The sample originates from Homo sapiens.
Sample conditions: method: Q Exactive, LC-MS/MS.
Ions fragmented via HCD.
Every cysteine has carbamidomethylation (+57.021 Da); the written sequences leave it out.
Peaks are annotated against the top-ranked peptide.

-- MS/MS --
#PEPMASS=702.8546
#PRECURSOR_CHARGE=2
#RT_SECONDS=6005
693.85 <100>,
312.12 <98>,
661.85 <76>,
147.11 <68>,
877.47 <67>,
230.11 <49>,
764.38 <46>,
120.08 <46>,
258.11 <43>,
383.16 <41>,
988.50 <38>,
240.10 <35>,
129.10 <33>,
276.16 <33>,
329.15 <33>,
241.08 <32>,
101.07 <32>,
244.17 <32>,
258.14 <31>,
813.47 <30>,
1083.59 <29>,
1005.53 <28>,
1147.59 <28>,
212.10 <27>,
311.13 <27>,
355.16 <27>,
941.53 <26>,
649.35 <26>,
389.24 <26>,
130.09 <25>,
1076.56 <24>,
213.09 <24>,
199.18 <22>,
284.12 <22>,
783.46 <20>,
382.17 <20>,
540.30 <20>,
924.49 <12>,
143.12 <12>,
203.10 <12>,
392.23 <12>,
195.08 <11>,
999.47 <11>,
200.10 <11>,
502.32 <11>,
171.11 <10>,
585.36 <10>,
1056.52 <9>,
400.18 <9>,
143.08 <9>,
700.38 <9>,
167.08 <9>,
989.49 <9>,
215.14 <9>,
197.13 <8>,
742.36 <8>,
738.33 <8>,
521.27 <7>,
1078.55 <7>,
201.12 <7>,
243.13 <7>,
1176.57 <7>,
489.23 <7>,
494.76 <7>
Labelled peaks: a1 101.07, y1-H2O 129.10, y1-NH3 130.09, AA internal 143.08, y1 147.11, AQ internal 200.10, LE-CO internal 215.14, a2 230.11, b2-H2O 240.10, b2-NH3 241.08, LE internal 243.13, b2 258.11, y2-H2O 258.14, y2 276.16, b3-H2O 311.13, b3-NH3 312.12, b3 329.15, b4-H2O 382.17, b4-NH3 383.16, y3 389.24, b4 400.18, LDM(+15.99)L internal 489.23, y8-NH3²⁺ 494.76, y4 502.32, y5-CH4SO 585.36, y5 649.35, parent-H2O²⁺ 693.85, y6-CH4SO 700.38, b7-H2O 738.33, y6 764.38, y7-CH4SO 813.47, y7 877.47, y8-CH4SO 941.53, y8-NH3 988.50, y8 1005.53, y9 1076.56, y10 1147.59
Best match: QEAAQLDM(+15.99)LLEK, high, 99%
Modifications: oxidation on M8 | Monoisotopic mass: 1403.6966 Da | Precursor error: -1.4 ppm | Matched intensity: 70% | Bonds covered: 10 of 11